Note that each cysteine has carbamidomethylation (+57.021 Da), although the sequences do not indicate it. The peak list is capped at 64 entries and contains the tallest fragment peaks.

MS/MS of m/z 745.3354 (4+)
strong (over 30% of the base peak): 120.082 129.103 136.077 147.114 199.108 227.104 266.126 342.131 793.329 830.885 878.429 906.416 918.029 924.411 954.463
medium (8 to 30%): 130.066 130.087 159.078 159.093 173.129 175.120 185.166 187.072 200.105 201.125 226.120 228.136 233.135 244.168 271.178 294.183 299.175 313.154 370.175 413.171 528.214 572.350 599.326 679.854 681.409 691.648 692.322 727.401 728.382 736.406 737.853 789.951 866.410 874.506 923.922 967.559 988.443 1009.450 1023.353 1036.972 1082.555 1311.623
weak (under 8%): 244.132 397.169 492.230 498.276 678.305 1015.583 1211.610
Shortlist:
- AGHPEWDLPEDAGEYNDKPEETGFFK (prob. 0.99)
Chemical formula: C134H184N32O46
Calculated mass: 2977.3042 Da
Share of listed intensity explained: 68%
Backbone bonds with an ion: 16 of 25
Neutral mass: 2977.312 Da
Marked peaks:
ion	m/z
y1	147.114
y2	294.183
y4	498.276
y5	599.326
y8	954.463
y9	1082.555
y11	1311.623
y12++	737.853
y12+++	492.230
y14++	830.885
y15++	866.410
y16++	923.922
y17++	988.443
y18++	1036.972
y18+++	691.648
b3	266.126
b6	678.305
b7	793.329
b7++	397.169
b8	906.416
y1-H2O	129.103
y1-NH3	130.087
internal TG	159.078
internal DA	187.072
internal PE-CO	199.108
internal PE	227.104
internal DK	244.132
internal PED	342.131
internal PEDA	413.171
internal PEWD	528.214
imm(F)	120.082
imm(Y)	136.077
imm(W)	159.093

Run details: Source organism: Arabidopsis thaliana. Recorded for this sample: strain: Col-0; genotype: wild type; material: seedlings (cotyledons); treatment: lincomycin; time: 6 days after sowing; extract: soluble protein fraction. The proteins underwent trypsin digestion. Acquisition instrument: Q Exactive.